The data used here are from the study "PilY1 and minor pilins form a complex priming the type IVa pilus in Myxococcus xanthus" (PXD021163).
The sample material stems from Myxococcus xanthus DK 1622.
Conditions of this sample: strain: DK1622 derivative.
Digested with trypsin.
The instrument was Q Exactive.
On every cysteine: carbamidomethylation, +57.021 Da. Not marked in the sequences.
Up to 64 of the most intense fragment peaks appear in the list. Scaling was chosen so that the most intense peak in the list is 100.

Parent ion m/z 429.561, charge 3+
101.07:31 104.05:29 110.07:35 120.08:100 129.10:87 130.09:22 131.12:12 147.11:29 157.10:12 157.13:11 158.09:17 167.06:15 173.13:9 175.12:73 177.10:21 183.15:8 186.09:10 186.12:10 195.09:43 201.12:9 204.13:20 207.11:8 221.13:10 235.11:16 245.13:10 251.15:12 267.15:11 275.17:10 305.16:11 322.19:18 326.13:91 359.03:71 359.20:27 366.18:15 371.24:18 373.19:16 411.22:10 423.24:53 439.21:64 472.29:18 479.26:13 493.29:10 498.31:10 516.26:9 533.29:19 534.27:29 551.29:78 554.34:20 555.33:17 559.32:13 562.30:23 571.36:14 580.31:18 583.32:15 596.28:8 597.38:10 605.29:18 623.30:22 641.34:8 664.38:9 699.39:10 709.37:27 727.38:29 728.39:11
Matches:
* GHMLPSIQTFR, 0.99
PTMs: none
Calculated mass: 1285.6601 Da
Bonds covered: 8 of 10
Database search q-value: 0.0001
Taxon: Myxococcus xanthus
Assignments: imm(Q) (101.07); imm(M) (104.05); imm(H) (110.07); imm(F) (120.08); y1-NH3 (158.09); internal SI-CO (173.13); y1 (175.12); b2 (195.09); internal SI (201.12); internal ML (245.13); y4-H2O(2+) (267.15); y2-NH3 (305.16); y2 (322.19); b3 (326.13); a4 (411.22); y3 (423.24); b4 (439.21); y4-H2O (533.29); y4-NH3 (534.27); y4 (551.29); b6-H2O (605.29); b6 (623.30); y5 (664.38)
Further peaks fit a co-eluting peptide: LRVEVMSLPSR, charge 3, m/z 429.58; its peaks: y3 (359.20); y4 (472.29); b4 (498.31); y5 (559.32)